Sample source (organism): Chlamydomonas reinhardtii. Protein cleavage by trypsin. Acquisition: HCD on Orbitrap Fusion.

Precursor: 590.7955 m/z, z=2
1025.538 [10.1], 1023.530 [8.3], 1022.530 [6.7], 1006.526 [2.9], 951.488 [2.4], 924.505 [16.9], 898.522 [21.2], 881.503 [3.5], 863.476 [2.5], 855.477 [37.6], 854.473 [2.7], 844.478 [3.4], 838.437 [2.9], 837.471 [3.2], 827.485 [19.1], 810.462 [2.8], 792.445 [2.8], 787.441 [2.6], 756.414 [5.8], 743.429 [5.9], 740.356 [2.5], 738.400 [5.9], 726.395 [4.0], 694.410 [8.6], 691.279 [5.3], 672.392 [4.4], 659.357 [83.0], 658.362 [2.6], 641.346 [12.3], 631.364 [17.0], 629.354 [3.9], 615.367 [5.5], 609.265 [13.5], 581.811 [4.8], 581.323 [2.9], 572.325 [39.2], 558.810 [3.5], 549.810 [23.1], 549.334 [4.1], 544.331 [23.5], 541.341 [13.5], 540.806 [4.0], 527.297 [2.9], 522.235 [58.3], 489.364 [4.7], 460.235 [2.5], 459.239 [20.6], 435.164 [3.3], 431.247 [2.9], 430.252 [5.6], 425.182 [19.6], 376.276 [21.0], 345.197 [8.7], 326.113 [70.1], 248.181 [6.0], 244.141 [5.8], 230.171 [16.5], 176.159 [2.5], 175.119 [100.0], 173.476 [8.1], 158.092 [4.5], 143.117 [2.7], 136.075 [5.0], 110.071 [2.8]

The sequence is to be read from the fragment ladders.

Precursor neutral mass is 1179.576 Da (m/z 590.7955, charge state 2+).

y series, read from the C-terminus, starting from water plus a proton (19.018):
y1 175.119: +156.101 = R
y2 326.113: +150.994 = C(+47.98)
y3 425.182: +99.069 = V
y4 522.235: +97.053 = P
y5 609.265: +87.030 = S
Delta mass, final y ion to intact peptide (MH+): 571.32 = an unresolved gap

Take a proton (1.007) as the start and read the b series from the N-terminus:
b1 345.197: +344.190 = D with the terminal +229.16
b2 459.239: +114.042 = N
b3 572.325: +113.086 = L/I
b4 659.357: +87.032 = S
b5 756.414: +97.057 = P
b6 855.477: +99.063 = V
Going from the last b ion to the whole peptide (MH+ minus water): 307.10 = a gap consistent with C(+57.02) + F

Result: [TMT6plex]-DNLSPVC[Trioxidation]R, 1179.576 Da (calculated). The ladders do not distinguish L from I.

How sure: 90%
Labelled peaks: 158.092 y1-NH3 | 175.119 y1 | 230.171 tag ion | 326.113 y2 | 345.197 b1 | 425.182 y3 | 431.247 a2 | 459.239 b2 | 522.235 y4 | 544.331 a3 | 572.325 b3 | 609.265 y5 | 631.364 a4 | 641.346 b4-H2O | 659.357 b4 | 738.400 b5-H2O | 756.414 b5 | 827.485 a6 | 837.471 b6-H2O | 855.477 b6